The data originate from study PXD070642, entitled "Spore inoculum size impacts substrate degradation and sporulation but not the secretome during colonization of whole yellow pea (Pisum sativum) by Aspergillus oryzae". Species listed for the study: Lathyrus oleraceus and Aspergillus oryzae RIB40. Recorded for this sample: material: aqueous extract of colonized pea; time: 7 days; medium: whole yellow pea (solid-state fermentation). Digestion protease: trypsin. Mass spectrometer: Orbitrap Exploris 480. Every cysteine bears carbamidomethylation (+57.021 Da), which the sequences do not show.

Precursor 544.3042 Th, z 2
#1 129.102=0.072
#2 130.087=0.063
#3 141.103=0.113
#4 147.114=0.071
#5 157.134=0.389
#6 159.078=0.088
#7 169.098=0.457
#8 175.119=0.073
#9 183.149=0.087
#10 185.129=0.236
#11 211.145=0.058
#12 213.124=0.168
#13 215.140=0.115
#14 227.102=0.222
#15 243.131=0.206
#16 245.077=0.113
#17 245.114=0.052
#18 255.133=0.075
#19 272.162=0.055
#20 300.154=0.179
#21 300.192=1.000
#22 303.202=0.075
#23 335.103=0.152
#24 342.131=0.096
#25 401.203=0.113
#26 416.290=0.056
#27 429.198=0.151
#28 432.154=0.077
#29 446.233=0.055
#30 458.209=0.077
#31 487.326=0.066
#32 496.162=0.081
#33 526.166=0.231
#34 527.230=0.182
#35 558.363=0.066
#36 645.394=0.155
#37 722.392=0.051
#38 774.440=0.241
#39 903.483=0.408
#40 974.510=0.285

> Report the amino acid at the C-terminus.
Lysine (K)

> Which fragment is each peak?
y1 147.114, y3 303.202, y4 416.290, y5 487.326, y6 558.363, y7 645.394, y8 774.440, y9 903.483, y10 974.510, b2 185.129, y1-H2O 129.102, y1-NH3 130.087, a2 157.134

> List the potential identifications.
{"LAEESAALGVK": 0.99}